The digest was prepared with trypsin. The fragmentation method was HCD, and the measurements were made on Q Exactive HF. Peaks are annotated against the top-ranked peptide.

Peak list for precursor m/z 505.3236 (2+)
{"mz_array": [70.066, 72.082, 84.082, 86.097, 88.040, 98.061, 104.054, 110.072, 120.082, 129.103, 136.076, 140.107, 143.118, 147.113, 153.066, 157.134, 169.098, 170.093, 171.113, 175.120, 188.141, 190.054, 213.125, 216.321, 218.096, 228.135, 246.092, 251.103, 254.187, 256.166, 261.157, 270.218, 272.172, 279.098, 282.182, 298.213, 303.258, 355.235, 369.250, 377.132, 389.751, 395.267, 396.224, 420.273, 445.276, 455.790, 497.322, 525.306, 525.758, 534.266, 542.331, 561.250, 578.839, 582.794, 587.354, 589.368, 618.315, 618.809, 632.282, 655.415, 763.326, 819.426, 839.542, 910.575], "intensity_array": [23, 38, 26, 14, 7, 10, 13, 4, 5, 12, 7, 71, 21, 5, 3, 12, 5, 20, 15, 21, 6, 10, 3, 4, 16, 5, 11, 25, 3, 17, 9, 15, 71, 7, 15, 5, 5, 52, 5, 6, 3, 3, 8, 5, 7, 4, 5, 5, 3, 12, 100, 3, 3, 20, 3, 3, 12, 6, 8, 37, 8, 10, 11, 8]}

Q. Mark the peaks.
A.
70.066: immonium P
72.082: immonium V
84.082: immonium K-NH3
86.097: immonium L/I
129.103: y1-H2O
143.118: a2
147.113: y1
171.113: b2
261.157: y2
355.235: b3
369.250: internal AK(prop)L
395.267: internal K(prop)LP
396.224: internal PK(prop)N
420.273: y6²⁺
445.276: y3
455.790: y7²⁺
525.306: y4-NH3
542.331: y4
655.415: y5
839.542: y6
910.575: y7

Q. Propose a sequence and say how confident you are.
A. VAK(prop)LPK(prop)NK
Reliability: probable

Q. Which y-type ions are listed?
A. y1, y2, y3, y4, y5, y6 and y7.